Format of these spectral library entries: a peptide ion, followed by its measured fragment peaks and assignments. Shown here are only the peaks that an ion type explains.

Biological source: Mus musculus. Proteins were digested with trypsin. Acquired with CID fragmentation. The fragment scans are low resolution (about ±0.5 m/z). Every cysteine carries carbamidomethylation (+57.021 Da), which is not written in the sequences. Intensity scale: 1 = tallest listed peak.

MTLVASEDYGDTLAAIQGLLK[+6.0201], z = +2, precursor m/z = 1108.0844
[436.32,0.161] <y4>
[547.41,0.290] <y5-NH3>
[564.41,0.583] <y5>
[565.37,0.179] <y5 M+1>
[677.40,0.912] <y6>
[678.43,0.271] <y6 M+1>
[732.22,0.169] <b7>
[748.53,0.850] <y7>
[749.56,0.440] <y7 M+1>
[819.50,0.677] <y8>
[820.47,0.462] <y8 M+1>
[932.57,0.330] <y9>
[992.52,0.231] <b9-H2O or y19^2>
[1033.57,0.152] <y10 or y20-H2O^2>
[1205.73,1.000] <y12>
[1206.65,0.148] <y12 M+1>
[1368.81,0.387] <y13>
[1378.69,0.240] <b13-H2O>
[1396.59,0.293] <b13>
[1449.72,0.209] <b14-H2O>
[1450.90,0.149] <b14-H2O M+1>
[1467.79,0.256] <b14>
[1483.70,0.322] <y14>
[1520.74,0.257] <b15-H2O>
[1521.62,0.182] <b15-H2O M+1>
[1538.58,0.418] <b15>
[1539.61,0.239] <b15 M+1>
[1612.82,0.197] <y15>
[1613.94,0.130] <y15 M+1>
[1651.79,0.408] <b16>
[1652.79,0.408] <b16 M+1>
[1700.00,0.419] <y16>
[1700.95,0.255] <y16 M+1>
[1770.96,0.279] <y17>
[1771.86,0.183] <y17 M+1>
Match probability: 99%

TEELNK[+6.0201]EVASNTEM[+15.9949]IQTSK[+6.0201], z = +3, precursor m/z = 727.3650
[341.22,1.000] <y3>
[452.23,0.180] <y4-NH3>
[469.21,0.553] <y4>
[470.27,0.192] <y4 M+1>
[537.16,0.189] <y9^2>
[582.31,0.435] <y5>
[616.54,0.218] <y11^2>
[661.74,0.352] <b12^2>
[850.35,0.180] <b7>
[858.34,0.681] <y7>
[949.45,0.320] <b8>
[959.35,0.446] <y8>
[960.52,0.281] <y8 M+1>
[1020.52,0.529] <b9>
[1107.55,0.247] <b10>
[1108.53,0.215] <b10 M+1>
Match probability: 99%

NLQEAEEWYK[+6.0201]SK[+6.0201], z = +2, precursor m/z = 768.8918
[240.25,0.268] <y2>
[356.21,0.418] <b3>
[374.27,0.261] <y3>
[485.15,0.216] <b4>
[537.26,0.495] <y4>
[655.58,0.307] <y10^2>
[668.27,0.285] <b6-NH3>
[669.11,0.139] <b6-NH3 M+1>
[685.26,0.230] <b6>
[712.33,0.199] <y11^2>
[723.40,0.575] <y5>
[724.50,0.281] <y5 M+1>
[760.23,0.732] <prec-H2O^2>
[797.32,0.287] <b7-NH3>
[852.39,0.567] <y6>
[853.23,0.338] <y6 M+1>
[981.54,0.593] <y7>
[982.46,0.466] <y7 M+1>
[1000.40,0.226] <b8>
[1052.50,1.000] <y8>
[1053.53,0.701] <y8 M+1>
[1146.47,0.276] <b9-NH3>
[1163.57,0.283] <b9 or y9-H2O>
[1181.62,0.948] <y9>
[1182.58,0.642] <y9 M+1>
[1292.59,0.217] <y10-NH3>
[1293.55,0.182] <y10-NH3 M+1>
[1309.66,0.451] <y10>
[1310.72,0.373] <y10 M+1>
Match probability: 99%

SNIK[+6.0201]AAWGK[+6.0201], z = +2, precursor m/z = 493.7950
[153.11,0.114] <y1>
[185.04,0.098] <b2-NH3>
[202.18,1.000] <b2>
[210.12,0.150] <y2>
[396.24,0.371] <y3>
[449.25,0.104] <b4>
[467.42,0.665] <y4>
[520.30,0.154] <b5>
[538.27,0.917] <y5>
[539.38,0.252] <y5 M+1>
[672.41,0.806] <y6>
[759.46,0.516] <b7-H2O>
[785.44,0.373] <y7>
[786.27,0.107] <y7 M+1>
Match probability: 99%